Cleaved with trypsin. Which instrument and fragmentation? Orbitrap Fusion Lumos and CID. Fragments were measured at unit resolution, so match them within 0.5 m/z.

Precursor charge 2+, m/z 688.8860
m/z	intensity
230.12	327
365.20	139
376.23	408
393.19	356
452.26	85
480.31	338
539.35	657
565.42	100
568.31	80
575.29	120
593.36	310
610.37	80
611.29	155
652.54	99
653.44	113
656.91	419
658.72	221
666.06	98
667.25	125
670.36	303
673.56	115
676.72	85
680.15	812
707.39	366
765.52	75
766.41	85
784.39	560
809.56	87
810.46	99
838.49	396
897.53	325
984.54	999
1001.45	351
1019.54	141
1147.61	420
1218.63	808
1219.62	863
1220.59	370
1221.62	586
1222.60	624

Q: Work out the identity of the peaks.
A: a1 at 365.20, y1 at 376.23, b1 at 393.19, a2 at 452.26, b2 at 480.31, y2 at 539.35, a3 at 565.42, b3-H2O at 575.29, b3 at 593.36, y3-NH3 at 653.44, y3 at 670.36, precursor-H2O^2+ at 680.15, b4 at 707.39, y4-H2O at 766.41, y4 at 784.39, a5 at 810.46, b5 at 838.49, y5 at 897.53, y6 at 984.54, b6 at 1001.45

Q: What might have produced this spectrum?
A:
#1 [TMT6plex]-YSLNMYK[TMT6plex] (confidence 99%)

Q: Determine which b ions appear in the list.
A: b1, b2, b3, b4, b5 and b6.

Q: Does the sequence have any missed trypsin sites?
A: Missed sites: 0.

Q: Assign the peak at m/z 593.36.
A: The peak at m/z 593.36 comes from b3, that is, the first 3 residues (YSL), charge 1+.

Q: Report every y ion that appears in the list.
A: y1, y2, y3, y4, y5 and y6.